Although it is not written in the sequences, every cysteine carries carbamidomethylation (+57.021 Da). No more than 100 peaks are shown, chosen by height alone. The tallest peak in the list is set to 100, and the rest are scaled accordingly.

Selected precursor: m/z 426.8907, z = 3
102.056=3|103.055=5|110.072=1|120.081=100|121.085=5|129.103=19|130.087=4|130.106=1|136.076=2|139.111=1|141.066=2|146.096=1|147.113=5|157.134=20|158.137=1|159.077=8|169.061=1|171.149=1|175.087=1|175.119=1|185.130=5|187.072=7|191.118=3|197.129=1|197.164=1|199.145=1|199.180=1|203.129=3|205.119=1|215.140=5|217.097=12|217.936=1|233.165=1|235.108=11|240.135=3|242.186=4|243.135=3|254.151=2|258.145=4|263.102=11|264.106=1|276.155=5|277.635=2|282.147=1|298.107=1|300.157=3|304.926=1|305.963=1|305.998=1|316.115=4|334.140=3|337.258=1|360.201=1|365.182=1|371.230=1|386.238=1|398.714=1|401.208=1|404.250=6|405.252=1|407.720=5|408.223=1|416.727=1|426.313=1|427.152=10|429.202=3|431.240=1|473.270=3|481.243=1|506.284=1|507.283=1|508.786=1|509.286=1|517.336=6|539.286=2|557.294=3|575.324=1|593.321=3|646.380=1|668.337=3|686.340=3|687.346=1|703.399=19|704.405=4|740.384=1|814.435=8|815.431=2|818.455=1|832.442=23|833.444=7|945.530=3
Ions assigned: y1 +K = 147.113, y2 +E = 276.155, y3 +K = 404.250, y4 +L = 517.336, y5 +E = 646.380, y6 +G = 703.399, y7 +E = 832.442, y7²⁺ = 416.727, y8 +I = 945.530, y8²⁺ = 473.270, y9²⁺ +A = 508.786, b2 +FD = 263.102, b3 +A = 334.140, y1-H2O = 129.103, y1-NH3 = 130.087, y2-H2O = 258.145, y3-H2O = 386.238, y7-H2O = 814.435, y7-H2O²⁺ = 407.720, y10-H2O²⁺ = 557.294, a2 = 235.108, int. AI-CO = 157.134, int. DA-CO = 159.077, int. AI = 185.130, int. DA = 187.072, int. IE-CO = 215.140, int. LK = 242.186, int. IE = 243.135, int. EGE-H2O = 298.107, int. DAI = 300.157, int. EGE = 316.115, int. ELK = 371.230, int. DAIE = 429.202, imm E = 102.056, imm F = 120.081, imm F+i = 121.085, y1-H2O+i = 130.106, int. AI-CO+i = 158.137, b2+i = 264.106, y3+i = 405.252, y7-H2O²⁺+i = 408.223, y9²⁺+i = 509.286, y6+i = 704.405, y7-H2O+i = 815.431, y7+i = 833.444
Interpretation: FDAIEGELKEK (confident)
Monoisotopic mass: 1277.6503 Da; Backbone bonds with an ion: 9 of 10; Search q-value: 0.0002; Species: Clostridioides difficile

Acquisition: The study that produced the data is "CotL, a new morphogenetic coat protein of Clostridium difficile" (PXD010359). Organism: Clostridioides difficile 630. Recorded for this sample: strain: 630; material: spores; extract: total spore proteins, urea 8 M. Enzyme: trypsin. Instrument = Q Exactive HF; fragmentation = HCD.